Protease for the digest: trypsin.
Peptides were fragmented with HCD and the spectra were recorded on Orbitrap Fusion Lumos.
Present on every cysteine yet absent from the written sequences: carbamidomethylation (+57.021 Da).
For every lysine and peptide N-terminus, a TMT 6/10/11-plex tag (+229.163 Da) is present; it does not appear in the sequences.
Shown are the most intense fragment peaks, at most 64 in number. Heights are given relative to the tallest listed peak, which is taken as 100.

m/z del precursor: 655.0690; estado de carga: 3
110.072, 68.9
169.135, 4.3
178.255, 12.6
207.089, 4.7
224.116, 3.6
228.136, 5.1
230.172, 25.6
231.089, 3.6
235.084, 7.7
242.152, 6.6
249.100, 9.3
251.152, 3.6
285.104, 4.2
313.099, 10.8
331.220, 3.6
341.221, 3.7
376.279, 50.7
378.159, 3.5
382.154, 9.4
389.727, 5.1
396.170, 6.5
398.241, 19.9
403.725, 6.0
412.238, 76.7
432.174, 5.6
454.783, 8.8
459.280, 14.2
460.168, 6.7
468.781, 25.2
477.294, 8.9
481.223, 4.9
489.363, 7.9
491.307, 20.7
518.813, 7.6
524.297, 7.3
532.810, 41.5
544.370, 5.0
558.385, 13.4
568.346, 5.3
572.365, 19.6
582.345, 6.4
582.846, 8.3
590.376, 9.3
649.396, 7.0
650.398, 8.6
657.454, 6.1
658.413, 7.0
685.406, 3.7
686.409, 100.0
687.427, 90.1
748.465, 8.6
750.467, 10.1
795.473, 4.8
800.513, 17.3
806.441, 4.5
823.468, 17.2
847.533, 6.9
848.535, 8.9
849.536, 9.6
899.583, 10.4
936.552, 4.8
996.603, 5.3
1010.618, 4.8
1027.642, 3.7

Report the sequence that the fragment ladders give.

The 3+ precursor at m/z 655.0690 corresponds to a neutral mass of 1962.185 Da.

Stepping through the y ions from the C-terminus, beginning from water plus a proton (19.018):
y1 376.279: +357.261 = K(+229.16)
y2 491.307: +115.028 = D
y3 590.376: +99.069 = V
y4 687.427: +97.051 = P
y5 800.513: +113.086 = L/I
y6 899.583: +99.070 = V
y7 1027.642: +128.059 = Q
The last y ion falls 935.55 short of MH+, which corresponds to a stretch that the mass alone does not identify

b ladder, starting at 1.007 for a proton, read from the N-terminus:
b1 331.220: +330.213 = T with the terminal +229.16
b 459.280: +128.060 = possibly Q, or A + G (order not shown)
b 572.365: +113.085 = L/I
b 686.409: +114.044 = N
b 823.468: +137.059 = H
b 936.552: +113.084 = L/I

So far the sequence reads T(128.060 Da)LNHLQVLPVDK, with masses in place of the unread parts. Each L may be isoleucine.

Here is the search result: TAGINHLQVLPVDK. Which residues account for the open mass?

AG weighs 128.059, for the gap of 128.060.
Peptide mass: 1962.167 Da (calculated).

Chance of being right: 0.99
Labelled peaks: {"110.072": "H immonium", "228.136": "IN internal", "230.172": "cleaved tag", "242.152": "LQ internal", "251.152": "HL internal", "331.220": "b1", "341.221": "LQV internal", "376.279": "y1", "403.725": "b6-NH3++", "412.238": "b6++", "459.280": "b3", "468.781": "b7++", "491.307": "y2", "524.297": "b8-NH3++", "532.810": "b8++", "544.370": "a4", "572.365": "b4", "582.345": "b9++", "582.846": "b9++ iso1", "590.376": "y3", "649.396": "prec-NH3+++", "658.413": "a5", "686.409": "b5", "687.427": "y4", "795.473": "a6", "800.513": "y5", "806.441": "b6-NH3", "823.468": "b6", "899.583": "y6", "936.552": "b7", "1010.618": "y7-NH3", "1027.642": "y7"}